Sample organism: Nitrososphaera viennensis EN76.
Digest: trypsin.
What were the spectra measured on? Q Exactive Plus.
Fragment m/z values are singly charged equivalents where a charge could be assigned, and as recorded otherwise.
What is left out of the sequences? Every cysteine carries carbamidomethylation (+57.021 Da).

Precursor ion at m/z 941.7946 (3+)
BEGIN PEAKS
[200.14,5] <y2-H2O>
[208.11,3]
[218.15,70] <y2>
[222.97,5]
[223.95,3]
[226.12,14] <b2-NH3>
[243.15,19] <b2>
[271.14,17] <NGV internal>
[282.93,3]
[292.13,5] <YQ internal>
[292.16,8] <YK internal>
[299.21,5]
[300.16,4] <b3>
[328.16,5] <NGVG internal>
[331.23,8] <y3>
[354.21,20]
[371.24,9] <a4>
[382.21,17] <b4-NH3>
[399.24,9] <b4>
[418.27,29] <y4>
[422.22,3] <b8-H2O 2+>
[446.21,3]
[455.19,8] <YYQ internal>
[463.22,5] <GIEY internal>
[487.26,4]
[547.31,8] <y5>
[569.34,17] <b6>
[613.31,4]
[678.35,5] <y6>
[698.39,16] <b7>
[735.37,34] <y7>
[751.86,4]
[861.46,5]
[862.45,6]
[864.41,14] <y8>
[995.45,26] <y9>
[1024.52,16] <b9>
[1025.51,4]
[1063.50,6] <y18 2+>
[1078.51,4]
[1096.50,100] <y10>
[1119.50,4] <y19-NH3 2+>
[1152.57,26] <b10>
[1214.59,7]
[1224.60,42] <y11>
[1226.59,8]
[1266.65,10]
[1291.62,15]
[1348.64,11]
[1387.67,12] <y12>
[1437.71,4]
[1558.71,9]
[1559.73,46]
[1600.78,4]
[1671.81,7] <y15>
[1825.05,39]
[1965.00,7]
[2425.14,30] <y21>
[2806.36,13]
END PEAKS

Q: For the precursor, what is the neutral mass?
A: 2822.362 Da [(m/z − 1.00728) × 3].

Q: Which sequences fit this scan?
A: KNGVGIEYYQLGNYKTMEGMESIAK
Est. probability: 99%

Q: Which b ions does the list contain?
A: b2, b3, b4, b6, b7, b9 and b10.

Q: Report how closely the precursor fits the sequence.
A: The calculated m/z equals 941.7946; accordingly, the error equals 0.0 ppm.

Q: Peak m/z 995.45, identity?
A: Peak m/z 995.45 -> y9: the last 9 residues (MEGMESIAK), charge 1+.

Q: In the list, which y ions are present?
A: y2, y3, y4, y5, y6, y7, y8, y9, y10, y11, y12, y15, y18 and y21.